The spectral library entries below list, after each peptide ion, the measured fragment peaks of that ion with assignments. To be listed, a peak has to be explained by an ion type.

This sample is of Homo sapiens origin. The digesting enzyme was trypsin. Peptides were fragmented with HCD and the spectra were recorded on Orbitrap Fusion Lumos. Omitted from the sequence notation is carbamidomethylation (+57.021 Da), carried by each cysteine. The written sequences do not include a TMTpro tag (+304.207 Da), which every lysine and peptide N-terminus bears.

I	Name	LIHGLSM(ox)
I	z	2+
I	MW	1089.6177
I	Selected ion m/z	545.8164
# m/z  relative abundance  Ion
110.071  193  imm(H)
166.053  106  y1
189.087  64  y2-CH4SO
195.088  40  internal-HG
235.075  38  y2-H2O
251.150  11  internal-IH
253.085  243  y2
258.145  21  internal-GLS
305.214  29  tag ion
308.172  37  internal-IHG
363.235  1000  b4++
366.170  22  y3
390.304  47  a1
405.180  20  y4-H2O
418.299  229  b1
419.777  109  b5++
423.191  22  y4
454.288  117  b6-H2O++
463.293  93  b6++
496.251  44  y5-CH4SO
503.388  35  a2
513.817  109  p-CH4SO++
531.383  498  b2
536.811  33  p-H2O++
542.239  14  y5-H2O
560.250  58  y5
640.446  55  a3
668.442  125  b3
673.334  13  y6
725.463  99  b4
810.552  34  a5
838.547  40  b5
Match confidence: very strong, 99%

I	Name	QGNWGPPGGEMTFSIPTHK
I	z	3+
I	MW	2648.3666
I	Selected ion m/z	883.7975
# m/z  relative abundance  Ion
110.071  58  imm(H)
120.081  46  imm(F)
159.092  34  imm(W)
252.134  30  internal-GPP
294.693  296  y2++
305.214  79  tag ion
309.155  42  internal-GPPG
341.146  37  internal-PGGE
345.217  85  y3++
384.738  32  y4-H2O++
393.743  306  y4++
433.273  114  b1
438.198  160  internal-PPGGE
451.320  399  y1
490.294  43  b2
569.239  50  internal-PPGGEM
588.379  224  y2
604.338  274  b3
689.426  122  y3
762.422  95  a4
768.470  49  y4-H2O
786.479  1000  y4
790.417  307  b4
830.413  74  b5-NH3
847.438  841  b5
899.564  60  y5
901.976  56  y14++
902.477  107  y14++ iso1
927.465  39  b6-NH3
944.491  93  b6
986.595  82  y6
1098.566  51  b8
1133.664  41  y7
1155.585  48  b9
1234.711  45  y8
1284.629  123  b10
1415.669  57  b11
1705.886  35  y13
1706.888  51  y13 iso1
1732.803  29  b14-H2O
1733.806  56  b14-NH3
1750.817  35  b14
1751.818  52  b14 iso1
Match confidence: very strong, 99%

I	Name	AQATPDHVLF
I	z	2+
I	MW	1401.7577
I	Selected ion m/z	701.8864
# m/z  relative abundance  Ion
110.071  614  imm(H)
209.140  55  internal-HV-CO
213.087  67  internal-PD
237.135  48  internal-HV
350.146  149  internal-PDH
376.252  77  b1
449.214  56  internal-PDHV
504.266  173  b7-H2O++
504.311  109  b2
513.271  1000  b7++
553.800  34  b8-H2O++
562.299  27  internal-PDHVL
562.805  206  b8++
575.348  207  b3
619.347  43  b9++
648.401  50  a4
658.385  70  b4-H2O
676.395  710  b4
727.377  28  y6
870.465  35  b6-H2O
888.474  980  b6
1025.533  54  b7
Match confidence: very strong, 99%